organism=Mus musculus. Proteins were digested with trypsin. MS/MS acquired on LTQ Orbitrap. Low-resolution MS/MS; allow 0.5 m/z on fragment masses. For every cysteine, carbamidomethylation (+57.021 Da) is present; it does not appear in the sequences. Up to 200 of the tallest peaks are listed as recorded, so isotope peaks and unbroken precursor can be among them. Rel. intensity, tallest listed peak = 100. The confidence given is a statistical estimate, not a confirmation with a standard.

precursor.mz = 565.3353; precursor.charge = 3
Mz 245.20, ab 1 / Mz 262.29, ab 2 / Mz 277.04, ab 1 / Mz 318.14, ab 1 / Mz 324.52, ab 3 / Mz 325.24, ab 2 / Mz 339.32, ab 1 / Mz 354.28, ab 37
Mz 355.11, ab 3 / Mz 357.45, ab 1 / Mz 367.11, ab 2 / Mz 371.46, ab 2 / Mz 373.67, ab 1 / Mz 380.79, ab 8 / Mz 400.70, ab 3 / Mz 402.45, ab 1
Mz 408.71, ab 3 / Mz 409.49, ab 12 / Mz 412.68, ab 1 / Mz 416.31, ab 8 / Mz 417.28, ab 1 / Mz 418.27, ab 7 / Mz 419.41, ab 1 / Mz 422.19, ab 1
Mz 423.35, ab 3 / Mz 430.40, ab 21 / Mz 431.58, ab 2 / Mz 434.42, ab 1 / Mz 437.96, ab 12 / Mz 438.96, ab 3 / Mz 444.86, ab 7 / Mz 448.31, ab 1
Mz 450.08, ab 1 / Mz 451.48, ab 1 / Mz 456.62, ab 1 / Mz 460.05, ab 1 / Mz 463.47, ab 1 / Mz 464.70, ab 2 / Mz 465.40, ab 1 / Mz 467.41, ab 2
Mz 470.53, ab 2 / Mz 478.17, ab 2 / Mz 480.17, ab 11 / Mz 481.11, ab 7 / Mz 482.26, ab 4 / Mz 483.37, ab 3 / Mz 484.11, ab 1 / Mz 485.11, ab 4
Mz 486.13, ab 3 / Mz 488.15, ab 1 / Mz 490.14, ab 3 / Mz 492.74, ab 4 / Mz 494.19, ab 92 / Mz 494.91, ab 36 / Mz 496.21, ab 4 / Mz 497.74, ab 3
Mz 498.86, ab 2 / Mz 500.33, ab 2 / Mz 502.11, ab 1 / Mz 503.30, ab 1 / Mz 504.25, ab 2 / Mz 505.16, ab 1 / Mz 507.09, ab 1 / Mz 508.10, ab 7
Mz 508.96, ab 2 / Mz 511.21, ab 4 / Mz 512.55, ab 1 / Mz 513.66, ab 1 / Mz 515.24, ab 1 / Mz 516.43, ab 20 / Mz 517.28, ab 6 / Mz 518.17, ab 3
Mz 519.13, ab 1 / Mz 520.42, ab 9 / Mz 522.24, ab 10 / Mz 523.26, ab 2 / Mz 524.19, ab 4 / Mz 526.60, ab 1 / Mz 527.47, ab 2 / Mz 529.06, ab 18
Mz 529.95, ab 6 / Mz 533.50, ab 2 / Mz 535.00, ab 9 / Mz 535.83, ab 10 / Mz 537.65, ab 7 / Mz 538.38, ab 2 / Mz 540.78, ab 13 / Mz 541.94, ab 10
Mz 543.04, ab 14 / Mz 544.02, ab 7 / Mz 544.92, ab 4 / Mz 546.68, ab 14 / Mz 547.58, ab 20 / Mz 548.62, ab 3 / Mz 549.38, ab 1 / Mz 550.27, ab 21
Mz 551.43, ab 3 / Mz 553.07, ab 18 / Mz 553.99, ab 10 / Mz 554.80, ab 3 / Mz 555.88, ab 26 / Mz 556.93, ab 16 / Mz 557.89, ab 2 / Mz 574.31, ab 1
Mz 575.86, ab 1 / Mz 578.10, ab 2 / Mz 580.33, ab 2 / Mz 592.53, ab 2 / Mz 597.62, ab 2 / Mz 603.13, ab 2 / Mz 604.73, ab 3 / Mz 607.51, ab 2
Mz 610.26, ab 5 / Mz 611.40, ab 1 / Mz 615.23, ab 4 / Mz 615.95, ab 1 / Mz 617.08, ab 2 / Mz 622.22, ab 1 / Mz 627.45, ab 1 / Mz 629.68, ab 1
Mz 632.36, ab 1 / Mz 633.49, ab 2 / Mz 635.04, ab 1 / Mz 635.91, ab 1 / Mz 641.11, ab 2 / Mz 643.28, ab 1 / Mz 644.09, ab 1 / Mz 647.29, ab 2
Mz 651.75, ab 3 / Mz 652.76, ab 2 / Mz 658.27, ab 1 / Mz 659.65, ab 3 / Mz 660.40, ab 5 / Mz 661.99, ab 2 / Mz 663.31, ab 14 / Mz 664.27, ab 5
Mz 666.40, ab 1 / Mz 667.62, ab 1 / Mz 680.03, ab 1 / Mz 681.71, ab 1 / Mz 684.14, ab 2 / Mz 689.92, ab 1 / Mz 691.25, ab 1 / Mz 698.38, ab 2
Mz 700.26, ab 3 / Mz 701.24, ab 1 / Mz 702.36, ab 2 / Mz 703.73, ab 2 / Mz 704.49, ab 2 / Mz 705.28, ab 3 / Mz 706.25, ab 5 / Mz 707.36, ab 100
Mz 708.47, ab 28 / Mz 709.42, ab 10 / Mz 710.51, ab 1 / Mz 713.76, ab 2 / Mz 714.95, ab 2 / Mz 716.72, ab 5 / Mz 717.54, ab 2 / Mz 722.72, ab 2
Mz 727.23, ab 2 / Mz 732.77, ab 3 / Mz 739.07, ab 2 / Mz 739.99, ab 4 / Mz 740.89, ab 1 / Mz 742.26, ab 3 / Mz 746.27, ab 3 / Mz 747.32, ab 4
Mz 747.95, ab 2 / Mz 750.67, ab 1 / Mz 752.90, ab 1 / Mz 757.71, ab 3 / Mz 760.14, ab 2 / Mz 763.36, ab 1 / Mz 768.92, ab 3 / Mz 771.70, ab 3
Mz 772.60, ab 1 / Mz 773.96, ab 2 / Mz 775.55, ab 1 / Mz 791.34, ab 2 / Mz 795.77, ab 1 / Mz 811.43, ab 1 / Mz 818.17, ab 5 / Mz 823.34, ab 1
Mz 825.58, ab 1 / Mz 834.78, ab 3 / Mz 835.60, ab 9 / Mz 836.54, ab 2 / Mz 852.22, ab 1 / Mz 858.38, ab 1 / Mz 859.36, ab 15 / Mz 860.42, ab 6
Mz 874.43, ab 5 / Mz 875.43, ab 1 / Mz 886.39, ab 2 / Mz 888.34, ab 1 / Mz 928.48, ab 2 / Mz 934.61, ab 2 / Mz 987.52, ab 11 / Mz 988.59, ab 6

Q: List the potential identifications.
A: ISHLVLPVQPENTLK(+6.02)
How sure: 0.99

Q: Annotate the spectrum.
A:
367.11	y3
610.26	y5
707.36	y6
354.28	y6²⁺
516.43	y9²⁺
550.27	b5
663.31	b6
859.36	b8
430.40	b8²⁺
987.52	b9
494.19	b9²⁺
543.04	b10²⁺
551.43	b5 M+1
611.40	y5 M+1
708.47	y6 M+1
860.42	b8 M+1
988.59	b9 M+1

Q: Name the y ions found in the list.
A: y3, y5, y6 and y9.